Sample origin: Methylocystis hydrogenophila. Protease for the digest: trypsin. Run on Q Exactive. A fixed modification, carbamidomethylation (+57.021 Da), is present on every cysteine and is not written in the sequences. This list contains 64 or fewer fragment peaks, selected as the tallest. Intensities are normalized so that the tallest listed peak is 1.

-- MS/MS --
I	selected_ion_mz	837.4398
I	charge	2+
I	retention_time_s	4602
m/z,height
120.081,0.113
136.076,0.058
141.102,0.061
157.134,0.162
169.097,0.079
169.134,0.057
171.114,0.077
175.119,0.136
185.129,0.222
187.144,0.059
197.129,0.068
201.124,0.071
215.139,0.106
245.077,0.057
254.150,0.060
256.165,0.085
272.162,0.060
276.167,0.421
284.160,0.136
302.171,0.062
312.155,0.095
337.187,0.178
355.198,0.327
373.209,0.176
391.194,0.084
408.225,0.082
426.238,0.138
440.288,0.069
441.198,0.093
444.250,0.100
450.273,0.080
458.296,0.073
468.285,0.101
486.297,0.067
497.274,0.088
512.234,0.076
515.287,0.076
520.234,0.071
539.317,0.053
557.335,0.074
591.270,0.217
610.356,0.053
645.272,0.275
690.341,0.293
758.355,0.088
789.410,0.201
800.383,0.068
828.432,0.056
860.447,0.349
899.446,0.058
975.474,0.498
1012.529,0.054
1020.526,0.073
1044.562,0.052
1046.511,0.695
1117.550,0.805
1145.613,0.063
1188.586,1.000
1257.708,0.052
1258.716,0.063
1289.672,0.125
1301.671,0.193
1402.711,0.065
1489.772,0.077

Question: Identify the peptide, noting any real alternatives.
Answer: ALSTLAAADAVVAEDTR (prob. 0.99)

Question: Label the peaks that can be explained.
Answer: 1188.586 (y12), 1117.550 (y11), 1046.511 (y10), 975.474 (y9), 276.167 (y2), 860.447 (y8), 355.198 (b4-H2O), 690.341 (y6), 185.129 (b2), 591.270 (y5), 789.410 (y7), 1301.671 (y13), 373.209 (b4), 157.134 (a2), 175.119 (y1), 284.160 (int. LST-H2O), 215.139 (int. TL), 468.285 (b5-H2O), 256.165 (int. LAA), 391.194 (y3), 171.114 (int. AV), 557.335 (b6), 458.296 (a5), 201.124 (int. LS), 520.234 (y4), 197.129 (int. TL-H2O), 486.297 (b5), 1402.711 (y14), 302.171 (int. LST), 254.150 (b3-H2O), 272.162 (b3), 187.144 (int. TL-CO), 245.077 (int. ED), 828.432 (precursor-H2O^2+), 610.356 (b7-H2O), 539.317 (b6-H2O)

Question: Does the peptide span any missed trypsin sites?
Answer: Missed sites: 0.